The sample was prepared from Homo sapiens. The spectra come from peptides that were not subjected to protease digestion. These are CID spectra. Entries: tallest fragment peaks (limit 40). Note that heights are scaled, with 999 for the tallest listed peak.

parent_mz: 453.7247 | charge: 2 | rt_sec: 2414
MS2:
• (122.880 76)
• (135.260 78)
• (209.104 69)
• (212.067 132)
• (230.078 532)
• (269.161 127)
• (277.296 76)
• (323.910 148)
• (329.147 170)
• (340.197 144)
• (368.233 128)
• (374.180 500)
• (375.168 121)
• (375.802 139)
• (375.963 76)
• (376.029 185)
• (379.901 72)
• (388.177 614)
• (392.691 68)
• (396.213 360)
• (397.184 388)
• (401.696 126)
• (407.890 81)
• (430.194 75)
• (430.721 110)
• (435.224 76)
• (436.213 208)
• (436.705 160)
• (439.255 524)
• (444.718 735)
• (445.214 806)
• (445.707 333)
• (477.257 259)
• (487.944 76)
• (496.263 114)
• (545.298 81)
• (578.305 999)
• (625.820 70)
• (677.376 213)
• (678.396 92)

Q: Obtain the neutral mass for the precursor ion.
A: Applying (m/z − 1.00728) × 2 yields 905.435 Da.

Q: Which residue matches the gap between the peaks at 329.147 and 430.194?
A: The spacing of 101.047 matches threonine (T), whose residue mass is 101.048.

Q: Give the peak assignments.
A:
- 269.161: y2 +HL
- 340.197: y3 +A
- 477.257: y4 +H
- 578.305: y5 +T
- 677.376: y6 +V
- 396.213: y7^2+ +N
- 230.078: b2 +DN
- 329.147: b3 +V
- 430.194: b4 +T
- 388.177: b7^2+ +HAH
- 212.067: b2-H2O
- 444.718: precursor-H2O^2+
- 445.214: precursor-NH3^2+
- 209.104: int(HA)

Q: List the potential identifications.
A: {"DNVTHAHL": 0.99}

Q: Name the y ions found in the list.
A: y2, y3, y4, y5, y6 and y7.

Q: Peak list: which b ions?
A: b2, b3, b4 and b7.

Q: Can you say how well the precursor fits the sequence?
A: Theory gives m/z 453.7250; the error is then -0.8 ppm.

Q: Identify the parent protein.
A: Protein SFI1 homolog (SFI1, A8K8P3), residues 394 to 401.